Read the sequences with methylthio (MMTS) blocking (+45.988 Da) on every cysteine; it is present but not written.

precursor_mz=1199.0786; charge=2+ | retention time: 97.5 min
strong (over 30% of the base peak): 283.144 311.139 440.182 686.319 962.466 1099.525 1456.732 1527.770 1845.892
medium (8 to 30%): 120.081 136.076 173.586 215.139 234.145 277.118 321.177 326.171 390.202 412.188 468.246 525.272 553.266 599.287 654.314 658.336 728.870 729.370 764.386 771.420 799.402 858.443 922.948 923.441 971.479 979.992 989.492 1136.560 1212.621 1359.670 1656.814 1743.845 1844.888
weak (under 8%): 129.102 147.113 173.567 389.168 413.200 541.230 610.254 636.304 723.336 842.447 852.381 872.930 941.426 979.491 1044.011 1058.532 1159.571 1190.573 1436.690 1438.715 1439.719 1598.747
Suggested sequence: YFEITSEAPFLHYLSMFSSK [very high]
Mods: none; Theoretical neutral mass: 2396.1399 Da; Matched intensity: 87%; Backbone bonds with an ion: 17 of 19; Protein match: Coronin-1A (Coro1a, O89053); Location: 294-313; Measured neutral mass: 2396.143 Da; Residues whose order the peaks leave open: Y1-F2, F10-L11
Explained peaks:
b3: 440.182
y12: 1456.732
b2: 311.139
a2: 283.144
y9: 1099.525
y8: 962.466
y13: 1527.770
y6: 686.319
y16 13C: 1845.892
immonium Y: 136.076
y16: 1844.888
y7: 799.402
int FE: 277.118
y3: 321.177
y15: 1743.845
y4: 468.246
y12++ 13C: 729.370
immonium F: 120.081
b4: 553.266
y5: 599.287
y2: 234.145
y14: 1656.814
int IT: 215.139
int PFLHYL: 771.420
a4: 525.272
y17++ 13C: 979.992
y11: 1359.670
b5: 654.314
y12++: 728.870
int PFLHY: 658.336
y16++: 922.948
y13++: 764.386
int FEI: 390.202
a3: 412.188
b7-H2O: 852.381
parent-NH3++: 1190.573
b5-H2O: 636.304
y12-H2O 13C: 1439.719
int TSEA: 389.168
b6-H2O: 723.336
y17++: 979.491
y1: 147.113
y12-H2O: 1438.715
b8: 941.426
y18++: 1044.011
b13: 1598.747
y1-H2O: 129.102

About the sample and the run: The sample is from Mus musculus. Conditions of this sample: material: lacrimal gland; strain: NOR/LtJ (NOD-derived); health: Sjögren's disease model (dry eye); time: 38 weeks of age; extract: urea lysate, S-Trap tryptic digest. Enzyme used for proteolysis: trypsin. MS/MS on Orbitrap Fusion ETD, fragmentation by HCD.